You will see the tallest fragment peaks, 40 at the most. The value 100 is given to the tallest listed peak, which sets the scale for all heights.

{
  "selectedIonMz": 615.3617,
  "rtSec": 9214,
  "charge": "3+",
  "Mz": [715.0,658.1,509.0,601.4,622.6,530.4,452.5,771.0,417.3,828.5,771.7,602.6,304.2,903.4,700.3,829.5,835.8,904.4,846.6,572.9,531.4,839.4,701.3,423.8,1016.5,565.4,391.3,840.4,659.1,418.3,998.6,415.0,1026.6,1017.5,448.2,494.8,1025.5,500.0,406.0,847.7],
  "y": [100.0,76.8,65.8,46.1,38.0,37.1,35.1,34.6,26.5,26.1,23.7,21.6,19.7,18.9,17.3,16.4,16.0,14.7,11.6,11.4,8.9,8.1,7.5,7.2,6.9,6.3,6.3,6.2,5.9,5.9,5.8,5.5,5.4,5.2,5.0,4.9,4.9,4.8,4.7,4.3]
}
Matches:
  [TMT6plex]-FAPGLMGIQVAILER 99%
Modifications: a TMT 6/10/11-plex tag on the N-terminus | Calculated monoisotopic mass: 1843.0593 Da | Error: +2.2 ppm | Explained intensity: 71% | Bonds covered: 11 of 14 | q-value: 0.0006 | Taxon: Paratrimastix pyriformis | Precursor neutral mass: 1843.063 Da
Matched peaks: y2 +ER (304.2), y3 +L (417.3), y4 +I (530.4), y5 +A (601.4), y6 +V (700.3), y7 +Q (828.5), y7 2+ (415.0), y10 2+ +MGI (565.4), b2 +[TMT6plex]-FA (448.2), b6 (846.6), b7 +G (903.4), b7 2+ (452.5), b8 +I (1016.5), b8 2+ (509.0), b9 2+ +Q (572.9), b10 2+ +V (622.6), b11 2+ +A (658.1), b13 2+ +IL (771.0), b14 2+ +E (835.8), y3 iso1 (418.3), y4 iso1 (531.4), y6 iso1 (701.3), y7 iso1 (829.5), b6 iso1 (847.7), b8 iso1 (1017.5)

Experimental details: The sample derives from Paratrimastix pyriformis. Conditions of this sample: material: cells; tmt channels: differential centrifugation subcellular fractions (LOPIT). Digestion was done with trypsin. MS/MS on Orbitrap Fusion, fragmentation by CID. The fragment scans are low resolution (about ±0.5 m/z).